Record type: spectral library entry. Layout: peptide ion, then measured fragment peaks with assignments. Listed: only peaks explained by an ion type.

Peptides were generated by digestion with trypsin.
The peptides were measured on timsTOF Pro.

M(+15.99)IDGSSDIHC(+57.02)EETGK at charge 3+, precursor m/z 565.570
233.1279	19	a2
419.1223	10	internal C(+57.02)EE
430.6791	10	y7^2
434.2257	11	y4
487.2190	9	y8^2
544.2365	11	p-CH4SO^3
545.2608	16	y5-H2O
556.1805	10	internal HC(+57.02)EE
563.2630	16	y5
607.2498	17	b6
622.2414	11	b11-H2O^2
651.2678	12	y12-H2O^2
658.2667	9	b7-CH4SO
660.2811	20	y12^2
708.7842	9	y13-H2O^2
709.2859	12	y13-NH3^2
723.2971	100	y6
842.3404	14	y7-H2O
860.3701	27	y7
1434.5764	41	y13
Probability correct: 0.99

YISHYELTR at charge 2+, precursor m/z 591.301
225.0961	5	internal SH
249.1579	9	a2
259.1364	2	y2-NH3
364.1853	1	b3
371.2369	1	y3-H2O
388.1592	5	internal SHY
389.2534	5	y3
483.2360	1	b4-H2O
509.7677	6	y8^2
517.2047	7	internal SHYE
518.2905	21	y4
543.2516	2	internal HYEL
582.2877	1	p-H2O^2
636.3144	4	a5
663.3425	2	y5-H2O
664.3057	1	b5
664.3314	3	y5-NH3
681.3549	86	y5
793.3422	2	b6
794.3488	2	b6+i
801.3832	3	y6-NH3
818.4129	42	y6
887.4373	6	y7-H2O
888.4274	6	b7-H2O
905.4437	100	y7
1018.5251	13	y8
1181.5892	12	p
Probability correct: 0.99

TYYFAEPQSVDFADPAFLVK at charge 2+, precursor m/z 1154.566
237.1225	1	a2
428.1797	4	b3
511.2206	2	internal YFAE
527.2418	1	internal PQSVD
547.2554	5	a4
557.2349	1	b4-H2O
575.2477	9	b4
618.2905	1	a5
628.2708	5	b5-H2O
646.2840	18	b5
674.4200	25	y6
747.3311	13	a6
757.3162	16	b6-H2O
775.3268	44	b6
789.4487	6	y7
860.4852	4	y8
1000.4334	3	b8
1007.5501	1	y9
1122.5784	5	y10
1123.5822	5	y10+i
1168.5337	2	b10-H2O
1186.5339	3	b10
1221.6498	3	y11
1308.6910	2	y12
1533.7903	41	y14
1662.8270	5	y15
1733.8595	3	y16
1880.9387	9	y17
2044.0048	13	y18
2308.1069	100	p
Probability correct: 0.99

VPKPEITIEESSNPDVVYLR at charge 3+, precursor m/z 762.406
312.1540	2	internal PDV
344.1806	3	internal EIT
422.2433	2	y7-H2O^2
451.2642	12	y3
550.3323	12	y4
565.3361	3	internal PKPEI
649.4029	19	y5
664.3976	6	b6
747.4421	4	b7-H2O
764.4358	24	y6
818.9056	3	b15^2
844.4485	2	y7-NH3
861.4800	100	y7
878.5323	13	b8
958.4873	2	y8-NH3
972.4799	3	y17-NH3^2
975.5217	13	y8
979.5795	4	a9
1007.5760	15	b9
1062.5577	5	y9
1108.6219	4	a10
1136.6198	9	b10
1223.6401	8	b11
1278.6289	6	y11
1292.6691	9	b12-H2O
1406.7072	8	b13-H2O
1424.7316	9	b13
Probability correct: 0.99